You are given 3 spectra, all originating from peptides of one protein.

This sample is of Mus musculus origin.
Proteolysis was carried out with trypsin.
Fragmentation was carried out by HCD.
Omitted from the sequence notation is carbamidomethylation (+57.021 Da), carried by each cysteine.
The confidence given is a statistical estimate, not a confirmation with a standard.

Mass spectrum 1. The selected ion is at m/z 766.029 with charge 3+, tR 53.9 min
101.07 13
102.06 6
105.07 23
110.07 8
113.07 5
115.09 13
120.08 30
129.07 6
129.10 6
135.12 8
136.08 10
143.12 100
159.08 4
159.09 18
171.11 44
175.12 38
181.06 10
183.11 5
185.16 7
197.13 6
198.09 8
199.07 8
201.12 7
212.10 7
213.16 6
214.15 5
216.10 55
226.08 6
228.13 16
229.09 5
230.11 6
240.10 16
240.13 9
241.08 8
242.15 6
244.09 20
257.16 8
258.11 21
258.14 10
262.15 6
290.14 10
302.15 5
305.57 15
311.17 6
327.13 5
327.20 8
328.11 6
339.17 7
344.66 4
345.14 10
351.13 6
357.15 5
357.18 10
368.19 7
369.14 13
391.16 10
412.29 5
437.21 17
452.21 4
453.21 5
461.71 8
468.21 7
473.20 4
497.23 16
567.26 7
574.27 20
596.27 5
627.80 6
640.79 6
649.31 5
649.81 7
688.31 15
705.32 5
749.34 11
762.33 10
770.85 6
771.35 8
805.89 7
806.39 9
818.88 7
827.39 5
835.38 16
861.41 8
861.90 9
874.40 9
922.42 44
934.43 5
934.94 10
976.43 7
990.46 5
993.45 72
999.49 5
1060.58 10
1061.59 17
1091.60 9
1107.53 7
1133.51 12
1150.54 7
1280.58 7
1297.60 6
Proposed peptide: GLSQEQLNEFR(cit)ASFNHFDR
Match probability: 90%
Annotation: imm Q 101.07, imm E 102.06, imm H 110.07, imm F 120.08, a2 143.12, AS internal 159.08, b2 171.11, y1 175.12, LS-H2O internal 183.11, SQ-H2O internal 198.09, LS internal 201.12, QL-CO internal 214.15, SQ internal 216.10, NE-H2O internal 226.08, LN internal 228.13, QE-CO internal 230.11, QE-H2O internal 240.10, b3-H2O 240.13, QL internal 242.15, NE internal 244.09, QE internal 258.11, b3 258.14, y2 290.14, SQE-H2O internal 327.13, LNE-H2O internal 339.17, y5 2+ 344.66, SQE internal 345.14, LNE internal 357.18, b4-H2O 368.19, NEF internal 391.16, y3 437.21, y7 2+ 461.71, SQEQ internal 473.20, y8 2+ 497.23, y9-NH3 2+ 567.26, y4 574.27, y10-NH3 2+ 640.79, y10 2+ 649.31, y10 2+ isotope 649.81, y5 688.31, y11-NH3 2+ 705.32, y12-NH3 2+ 762.33, y12 2+ 770.85, y12 2+ isotope 771.35, y13-NH3 2+ 818.88, y13 2+ 827.39, y6 835.38, b15 2+ 861.90, y7 922.42, y8-NH3 976.43, y8 993.45, y9-NH3 1133.51, y9 1150.54, y10-NH3 1280.58, y10 1297.60

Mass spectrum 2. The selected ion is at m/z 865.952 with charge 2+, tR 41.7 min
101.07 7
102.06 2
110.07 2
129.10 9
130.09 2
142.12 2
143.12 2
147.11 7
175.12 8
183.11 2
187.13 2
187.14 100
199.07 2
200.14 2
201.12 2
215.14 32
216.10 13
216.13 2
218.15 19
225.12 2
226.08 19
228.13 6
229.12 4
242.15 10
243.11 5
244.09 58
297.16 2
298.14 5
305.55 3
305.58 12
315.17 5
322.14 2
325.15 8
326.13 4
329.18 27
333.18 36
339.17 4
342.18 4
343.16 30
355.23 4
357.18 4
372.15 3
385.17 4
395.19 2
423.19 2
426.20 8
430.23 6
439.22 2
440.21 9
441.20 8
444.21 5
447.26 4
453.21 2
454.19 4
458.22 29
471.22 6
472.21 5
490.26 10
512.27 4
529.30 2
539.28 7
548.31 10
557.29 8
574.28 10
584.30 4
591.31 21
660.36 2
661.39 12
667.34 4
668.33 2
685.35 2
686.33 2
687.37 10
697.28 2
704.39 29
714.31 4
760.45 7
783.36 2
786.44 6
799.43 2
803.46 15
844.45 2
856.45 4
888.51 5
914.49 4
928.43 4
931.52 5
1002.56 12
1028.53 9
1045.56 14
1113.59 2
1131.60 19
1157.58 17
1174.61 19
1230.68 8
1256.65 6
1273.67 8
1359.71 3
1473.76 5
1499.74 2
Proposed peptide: TINEVENQVLTR(cit)DAK
Match probability: 90%
Annotation: imm Q 101.07, imm E 102.06, y1-H2O 129.10, y1-NH3 130.09, y1 147.11, a2 187.14, y2-H2O 200.14, y2-NH3 201.12, b2 215.14, NE-CO internal 216.10, y2 218.15, NE-H2O internal 226.08, IN internal 228.13, EV internal 229.12, NQ internal 243.11, NE internal 244.09, y3-H2O 315.17, NEV-H2O internal 325.15, b3 329.18, y3 333.18, INE-H2O internal 339.17, NQV internal 342.18, NEV internal 343.16, INE internal 357.18, ENQ internal 372.15, a4 430.23, b4-H2O 440.21, b4-NH3 441.20, b4 458.22, VENQ internal 471.22, NEVE internal 472.21, y4 490.26, a5 529.30, b5-H2O 539.28, b5 557.29, y5-NH3 574.28, y5 591.31, b6-H2O 668.33, b6 686.33, y6-NH3 687.37, y6 704.39, b7-NH3 783.36, y7-NH3 786.44, y7 803.46, y8-NH3 914.49, b8 928.43, y8 931.52, y9-NH3 1028.53, y9 1045.56, y10-NH3 1157.58, y10 1174.61, y11-NH3 1256.65, y11 1273.67, y13-NH3 1499.74

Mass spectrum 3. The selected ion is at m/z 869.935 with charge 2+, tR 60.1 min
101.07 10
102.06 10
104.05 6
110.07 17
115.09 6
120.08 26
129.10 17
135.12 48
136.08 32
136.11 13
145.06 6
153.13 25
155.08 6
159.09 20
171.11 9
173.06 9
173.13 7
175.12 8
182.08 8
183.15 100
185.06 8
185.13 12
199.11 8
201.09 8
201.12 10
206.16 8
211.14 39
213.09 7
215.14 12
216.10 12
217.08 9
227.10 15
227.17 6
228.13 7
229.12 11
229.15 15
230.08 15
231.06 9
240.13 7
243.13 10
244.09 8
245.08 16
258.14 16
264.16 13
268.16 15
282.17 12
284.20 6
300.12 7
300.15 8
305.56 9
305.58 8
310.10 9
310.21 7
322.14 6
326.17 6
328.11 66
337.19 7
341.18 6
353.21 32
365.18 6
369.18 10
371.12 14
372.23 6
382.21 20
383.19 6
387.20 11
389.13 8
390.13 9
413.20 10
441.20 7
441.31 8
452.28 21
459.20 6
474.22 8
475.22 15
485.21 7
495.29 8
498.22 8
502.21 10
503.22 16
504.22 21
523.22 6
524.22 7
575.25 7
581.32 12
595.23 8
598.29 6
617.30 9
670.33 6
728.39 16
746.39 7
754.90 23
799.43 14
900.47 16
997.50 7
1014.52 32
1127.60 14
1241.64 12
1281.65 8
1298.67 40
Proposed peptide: DDPIGNLNTAFEVAEK(+6)
Match probability: 99%
Annotation: imm E 102.06, imm F 120.08, y1-H2O 135.12, y1-NH3 136.11, y1 153.13, b2 231.06, y2-H2O 264.16, PIG internal 268.16, y2 282.17, a3 300.12, EVA internal 300.15, b3-H2O 310.10, DPI internal 326.17, b3 328.11, y3 353.21, PIGN internal 382.21, DPIG internal 383.19, a4 413.20, b4 441.20, y4 452.28, PIGNL internal 495.29, b5 498.22, y5 581.32, b6-NH3 595.23, y6 728.39, y14-NH3 2+ 746.39, y14 2+ 754.90, y7 799.43, y8 900.47, y9-NH3 997.50, y9 1014.52, y10 1127.60, y11 1241.64, y12-NH3 1281.65, y12 1298.67

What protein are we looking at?
Alpha-actinin-3 (Actn3, O88990).

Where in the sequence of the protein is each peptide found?
DDPIGNLNTAFEVAEK (212-227), TINEVENQVLTRDAK (740-754), GLSQEQLNEFRASFNHFDR (755-773).

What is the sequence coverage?
6% of the protein: 50 of 900 residues.